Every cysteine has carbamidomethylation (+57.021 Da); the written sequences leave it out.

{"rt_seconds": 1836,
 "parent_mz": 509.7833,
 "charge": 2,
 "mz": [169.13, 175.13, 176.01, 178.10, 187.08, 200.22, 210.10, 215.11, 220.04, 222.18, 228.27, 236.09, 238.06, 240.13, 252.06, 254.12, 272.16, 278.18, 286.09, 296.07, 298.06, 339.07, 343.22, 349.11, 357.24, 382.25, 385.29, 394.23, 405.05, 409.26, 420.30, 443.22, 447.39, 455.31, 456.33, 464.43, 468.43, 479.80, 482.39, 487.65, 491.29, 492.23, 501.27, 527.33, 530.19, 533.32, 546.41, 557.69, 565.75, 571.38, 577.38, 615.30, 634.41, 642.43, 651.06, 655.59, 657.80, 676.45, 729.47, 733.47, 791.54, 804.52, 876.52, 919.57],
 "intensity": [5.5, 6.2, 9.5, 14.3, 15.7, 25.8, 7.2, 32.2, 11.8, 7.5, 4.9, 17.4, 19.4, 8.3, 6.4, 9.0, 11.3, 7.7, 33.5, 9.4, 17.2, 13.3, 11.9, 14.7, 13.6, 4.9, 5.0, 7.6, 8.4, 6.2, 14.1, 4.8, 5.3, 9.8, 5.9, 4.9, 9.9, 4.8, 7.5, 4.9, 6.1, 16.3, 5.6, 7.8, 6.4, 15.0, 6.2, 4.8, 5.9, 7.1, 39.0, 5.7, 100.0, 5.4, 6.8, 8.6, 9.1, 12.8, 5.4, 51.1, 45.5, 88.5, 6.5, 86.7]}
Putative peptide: VDAVTLAAMK
Estimated probability: 0.99
Other possibilities: none
Mods: none | Formula: C44H79N11O14S | Calculated monoisotopic mass: 1017.5529 Da | Mass error: -0.8 ppm | Matched intensity: 50% | Bond coverage: 8 of 9 | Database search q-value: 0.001 | Measured neutral mass: 1017.552 Da
Fragment matches: 187.08 (a(2)+); 215.11 (b(2)+); 278.18 (y(2)+); 286.09 (b(3)+); 349.11 (y(3)+); 357.24 (a(4)+); 385.29 (b(4)+); 420.30 (y(4)+); 533.32 (y(5)+); 571.38 (a(6)+); 634.41 (y(6)+); 642.43 (a(7)+); 733.47 (y(7)+); 804.52 (y(8)+); 919.57 (y(9)+)

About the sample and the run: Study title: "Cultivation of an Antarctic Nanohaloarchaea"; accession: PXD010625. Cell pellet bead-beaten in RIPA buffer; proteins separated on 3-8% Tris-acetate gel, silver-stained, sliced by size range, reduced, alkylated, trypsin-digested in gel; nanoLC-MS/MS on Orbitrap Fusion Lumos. Conditions of this sample: run type: fraction series; organism: Candidatus Nanohaloarchaeum antarcticus with Halorubrum lacusprofundi (enrichment co-culture); material: cells (whole cell protein extract); extract: SDS-PAGE gel slice, in-gel trypsin digest; fraction: gel slice 175-315 kDa. Digestion enzyme: trypsin. Data were collected on Orbitrap Fusion Lumos. Fragment m/z values are accurate only to about 0.5.